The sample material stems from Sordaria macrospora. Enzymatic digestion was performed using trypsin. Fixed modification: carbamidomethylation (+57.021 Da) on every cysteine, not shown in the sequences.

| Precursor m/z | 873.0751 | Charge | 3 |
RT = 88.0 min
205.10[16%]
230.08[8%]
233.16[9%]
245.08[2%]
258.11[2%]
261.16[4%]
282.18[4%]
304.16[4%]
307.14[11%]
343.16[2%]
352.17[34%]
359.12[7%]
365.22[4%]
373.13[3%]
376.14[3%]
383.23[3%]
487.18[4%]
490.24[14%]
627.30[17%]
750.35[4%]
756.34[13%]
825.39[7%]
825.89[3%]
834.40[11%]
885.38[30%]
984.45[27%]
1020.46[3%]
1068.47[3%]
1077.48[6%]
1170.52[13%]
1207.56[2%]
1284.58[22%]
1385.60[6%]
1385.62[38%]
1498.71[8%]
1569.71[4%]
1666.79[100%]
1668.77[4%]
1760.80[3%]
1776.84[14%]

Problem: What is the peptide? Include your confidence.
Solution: GFFLNDEQPALTNWVEEHWER
Confidence in the match: high
Next best: nothing close

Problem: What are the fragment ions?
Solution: y2 +ER 304.16 | y3 +W 490.24 | y4 +H 627.30 | y5 +E 756.34 | y6 +E 885.38 | y7 +V 984.45 | y8 +W 1170.52 | y9 +N 1284.58 | y10 +T 1385.62 | y11 +L 1498.71 | y13 +PA 1666.79 | b2 +GF 205.10 | b3 +F 352.17 | y13-NH3++ 825.39 | y14-H2O 1776.84 | y17-NH3++ 1068.47 | internal ND 230.08 | internal FL-CO 233.16 | internal DE 245.08 | internal EQ 258.11 | internal FL 261.16 | internal PAL 282.18 | internal LND 343.16 | internal NDE 359.12 | internal DEQ 373.13 | internal PALT 383.23 | internal NDEQ 487.18